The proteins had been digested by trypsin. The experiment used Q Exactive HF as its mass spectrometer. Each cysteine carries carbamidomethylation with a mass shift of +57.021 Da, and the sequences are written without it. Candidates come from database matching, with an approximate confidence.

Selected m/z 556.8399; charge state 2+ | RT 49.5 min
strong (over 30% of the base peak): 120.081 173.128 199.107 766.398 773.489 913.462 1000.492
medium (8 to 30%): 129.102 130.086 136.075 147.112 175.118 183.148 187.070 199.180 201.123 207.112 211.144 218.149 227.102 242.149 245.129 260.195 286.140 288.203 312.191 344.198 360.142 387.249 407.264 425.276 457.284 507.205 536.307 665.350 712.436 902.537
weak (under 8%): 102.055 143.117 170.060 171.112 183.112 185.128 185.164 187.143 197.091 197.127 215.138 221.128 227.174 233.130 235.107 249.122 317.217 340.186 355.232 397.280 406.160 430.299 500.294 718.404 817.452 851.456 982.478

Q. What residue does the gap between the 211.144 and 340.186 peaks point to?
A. Measured gap 129.042 versus residue mass 129.043: a match to glutamate (E).

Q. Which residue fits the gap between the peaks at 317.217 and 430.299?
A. The residue matching the gap of 113.082 is leucine or isoleucine (L/I), residue mass 113.084.

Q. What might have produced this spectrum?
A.
  LPEPFVLVAK (near certain)

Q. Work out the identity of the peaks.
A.
102.055	Imm-E
120.081	Imm-F
129.102	y(1)-18
130.086	y(1)-17
147.112	y(1)
183.148	a(2)
201.123	y(2)-17
211.144	b(2)
218.149	y(2)
312.191	a(3)
317.217	y(3)
340.186	b(3)
344.198	PFV internal
387.249	y(7)^2
430.299	y(4)
500.294	y(9)^2
773.489	y(7)
902.537	y(8)

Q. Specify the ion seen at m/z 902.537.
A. m/z 902.537, ion y(8), the last 8 residues (EPFVLVAK), charge 1+.

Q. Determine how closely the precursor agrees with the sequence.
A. Theoretical m/z 556.8393; mass error +1.0 ppm.

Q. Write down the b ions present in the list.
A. b2 and b3.

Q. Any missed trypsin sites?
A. No missed cleavages.